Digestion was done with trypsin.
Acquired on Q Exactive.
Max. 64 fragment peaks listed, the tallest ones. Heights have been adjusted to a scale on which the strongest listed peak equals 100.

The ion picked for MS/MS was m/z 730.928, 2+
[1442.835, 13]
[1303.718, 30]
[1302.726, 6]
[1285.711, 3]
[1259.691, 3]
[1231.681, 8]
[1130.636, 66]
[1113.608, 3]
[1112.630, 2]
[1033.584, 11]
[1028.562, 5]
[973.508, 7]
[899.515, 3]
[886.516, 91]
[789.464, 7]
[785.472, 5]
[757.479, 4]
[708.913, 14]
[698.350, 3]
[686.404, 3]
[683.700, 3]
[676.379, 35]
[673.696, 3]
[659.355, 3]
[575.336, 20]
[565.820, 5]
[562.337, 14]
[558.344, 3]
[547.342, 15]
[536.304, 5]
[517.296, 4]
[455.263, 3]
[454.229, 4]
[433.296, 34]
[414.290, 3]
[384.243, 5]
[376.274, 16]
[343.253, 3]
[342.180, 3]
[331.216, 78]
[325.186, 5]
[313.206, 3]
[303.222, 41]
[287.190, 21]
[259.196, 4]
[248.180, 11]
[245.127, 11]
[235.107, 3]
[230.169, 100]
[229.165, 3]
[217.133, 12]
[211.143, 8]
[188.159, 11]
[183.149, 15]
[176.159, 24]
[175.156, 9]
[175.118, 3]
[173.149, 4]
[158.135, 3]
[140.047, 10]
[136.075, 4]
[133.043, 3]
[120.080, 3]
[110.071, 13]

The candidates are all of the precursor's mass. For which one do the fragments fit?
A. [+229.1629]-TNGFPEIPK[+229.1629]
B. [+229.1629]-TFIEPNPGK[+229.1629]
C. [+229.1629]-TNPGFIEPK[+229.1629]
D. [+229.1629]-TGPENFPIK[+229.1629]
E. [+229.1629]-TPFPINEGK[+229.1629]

The peptide is [+229.1629]-TPFPINEGK[+229.1629] (E).

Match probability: 99%
Peak annotations: cleaved tag 230.17 | y_6 886.52 | b_1 331.22 | y_8 1130.64 | a_1 303.22 | y_4 676.38 | y_2 433.30 | b_3 575.34 | y_1 376.27 | a_3 547.34 | internal PI-CO 183.15 | y_3 562.34 | internal PF-CO 217.13 | internal PF 245.13 | y_7 1033.58 | internal PI 211.14 | y_5 789.46 | y_8 2+ 565.82 | b_7 1028.56 | b_5 785.47 | internal PIN 325.19 | internal PINE 454.23 | y_7 2+ 517.30 | a_5 757.48 | imm. F 120.08 | b_6 899.52 | y_8-NH3 1113.61 | internal PFP 342.18 | y_4-NH3 659.36 | internal PFPI 455.26 | internal PFPINE 698.35 | y_8-H2O 1112.63